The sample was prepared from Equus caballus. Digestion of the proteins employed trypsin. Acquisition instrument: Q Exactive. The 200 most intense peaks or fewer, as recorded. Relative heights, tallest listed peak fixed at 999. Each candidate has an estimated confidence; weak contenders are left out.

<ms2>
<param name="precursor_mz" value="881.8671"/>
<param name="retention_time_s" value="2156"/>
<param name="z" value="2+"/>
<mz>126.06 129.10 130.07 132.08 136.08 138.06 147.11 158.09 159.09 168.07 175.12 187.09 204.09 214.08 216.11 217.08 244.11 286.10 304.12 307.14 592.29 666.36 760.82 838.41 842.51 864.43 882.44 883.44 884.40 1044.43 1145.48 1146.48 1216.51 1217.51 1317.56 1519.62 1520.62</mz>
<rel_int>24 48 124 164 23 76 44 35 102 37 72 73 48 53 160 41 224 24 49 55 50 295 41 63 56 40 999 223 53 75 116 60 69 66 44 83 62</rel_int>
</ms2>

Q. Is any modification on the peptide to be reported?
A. Yes, it is modified: carbamidomethylation on C8 and carbamidomethylation on C13.

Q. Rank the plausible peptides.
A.
- GWSDTATC(cam)YEREC(cam)K: 0.99

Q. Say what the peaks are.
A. 147.11 is y1; 307.14 is y2; 592.29 is y4; 884.40 is y6; 1044.43 is y7; 1145.48 is y8; 1216.51 is y9; 1317.56 is y10; 1519.62 is y12; 244.11 is b2; 129.10 is y1-H2O; 216.11 is a2; 217.08 is DT internal; 286.10 is SDT-H2O internal; 304.12 is SDT internal; 136.08 is Y immonium; 159.09 is W immonium; 1146.48 is y8 13C; 1217.51 is y9 13C; 1520.62 is y12 13C

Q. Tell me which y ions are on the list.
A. y1, y2, y4, y6, y7, y8, y9, y10 and y12.